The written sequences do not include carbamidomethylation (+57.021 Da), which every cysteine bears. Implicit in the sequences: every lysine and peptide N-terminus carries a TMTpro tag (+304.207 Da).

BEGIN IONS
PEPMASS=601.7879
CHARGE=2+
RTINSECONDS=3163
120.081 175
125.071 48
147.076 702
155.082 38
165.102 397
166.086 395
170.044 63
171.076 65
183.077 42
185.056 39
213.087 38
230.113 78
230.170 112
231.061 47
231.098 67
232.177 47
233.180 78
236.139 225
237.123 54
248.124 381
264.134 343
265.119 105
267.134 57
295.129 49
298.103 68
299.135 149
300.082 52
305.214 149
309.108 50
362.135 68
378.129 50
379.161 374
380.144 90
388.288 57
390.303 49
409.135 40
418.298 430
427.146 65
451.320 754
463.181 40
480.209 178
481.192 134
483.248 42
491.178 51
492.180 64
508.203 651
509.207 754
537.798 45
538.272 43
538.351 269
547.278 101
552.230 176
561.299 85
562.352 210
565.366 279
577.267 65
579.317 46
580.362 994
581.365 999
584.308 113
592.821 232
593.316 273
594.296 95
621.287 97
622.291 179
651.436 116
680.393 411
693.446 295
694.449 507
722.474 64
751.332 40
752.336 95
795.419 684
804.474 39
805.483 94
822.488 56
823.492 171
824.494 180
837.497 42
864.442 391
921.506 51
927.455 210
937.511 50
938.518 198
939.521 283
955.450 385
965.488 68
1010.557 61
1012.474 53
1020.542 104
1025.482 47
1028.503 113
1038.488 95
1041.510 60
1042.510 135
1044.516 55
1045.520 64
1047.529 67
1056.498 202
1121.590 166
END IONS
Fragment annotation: 120.081 imm. F, 147.076 y1, 230.113 y2-H2O, 231.098 y2-NH3, 248.124 y2, 305.214 cleaved tag, 378.129 internal FDD, 390.303 a1, 418.298 b1, 565.366 b2, 680.393 b3, 795.419 b4, 927.455 a5, 955.450 b5, 1028.503 a6, 1038.488 b6-H2O, 1056.498 b6
Possible identities:
- LFDDCTQ 98%
Calculated mass: 1201.5610 Da; Precursor error: +0.2 ppm; Bond coverage: 6 of 6; Precursor neutral mass: 1201.561 Da; Specificity: one end was not made by the enzyme; Order not shown by the fragments: none

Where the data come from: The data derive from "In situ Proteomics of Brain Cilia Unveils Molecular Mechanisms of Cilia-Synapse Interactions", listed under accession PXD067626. Species: Mus musculus. The sample: extract: streptavidin-enriched biotinylated proteins; fraction: fraction 1. The peptides result from digestion with trypsin. Ions fragmented via HCD.